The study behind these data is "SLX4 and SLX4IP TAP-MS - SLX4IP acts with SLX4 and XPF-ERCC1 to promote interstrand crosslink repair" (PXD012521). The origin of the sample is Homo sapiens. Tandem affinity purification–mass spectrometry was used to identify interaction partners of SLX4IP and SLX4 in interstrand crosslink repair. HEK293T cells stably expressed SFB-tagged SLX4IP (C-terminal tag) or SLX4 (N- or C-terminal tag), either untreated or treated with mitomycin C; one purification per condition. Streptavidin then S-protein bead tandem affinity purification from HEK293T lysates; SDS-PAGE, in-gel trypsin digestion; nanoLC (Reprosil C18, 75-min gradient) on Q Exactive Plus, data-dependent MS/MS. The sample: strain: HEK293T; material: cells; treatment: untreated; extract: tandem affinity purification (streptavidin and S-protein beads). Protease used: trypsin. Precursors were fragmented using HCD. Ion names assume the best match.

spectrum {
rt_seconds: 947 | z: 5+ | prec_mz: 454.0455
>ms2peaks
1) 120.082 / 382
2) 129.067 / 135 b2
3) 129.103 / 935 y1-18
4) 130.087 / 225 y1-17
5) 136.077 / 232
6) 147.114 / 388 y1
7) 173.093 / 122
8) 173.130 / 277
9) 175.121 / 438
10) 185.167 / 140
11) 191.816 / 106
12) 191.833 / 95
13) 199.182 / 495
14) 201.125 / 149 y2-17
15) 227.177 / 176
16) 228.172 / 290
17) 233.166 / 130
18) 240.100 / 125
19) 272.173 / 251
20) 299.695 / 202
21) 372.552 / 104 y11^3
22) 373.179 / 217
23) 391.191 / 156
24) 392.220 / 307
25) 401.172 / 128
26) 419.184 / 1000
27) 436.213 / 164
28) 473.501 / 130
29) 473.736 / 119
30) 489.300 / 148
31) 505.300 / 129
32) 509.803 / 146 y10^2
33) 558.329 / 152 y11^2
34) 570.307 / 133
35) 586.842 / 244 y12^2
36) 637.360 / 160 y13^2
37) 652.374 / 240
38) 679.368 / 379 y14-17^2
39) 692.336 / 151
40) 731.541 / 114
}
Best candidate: AGVHAQQEATTGPGAHRPKGPAK
Conf.: high
Runners-up: none in contention
Elemental formula: C96H156N34O30
Calculated mass: 2265.1727 Da
Share of listed intensity explained: 31%
Bonds covered: 6 of 22
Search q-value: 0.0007
Stretches of unproven order: A1-G2, V3-T10, G14-A22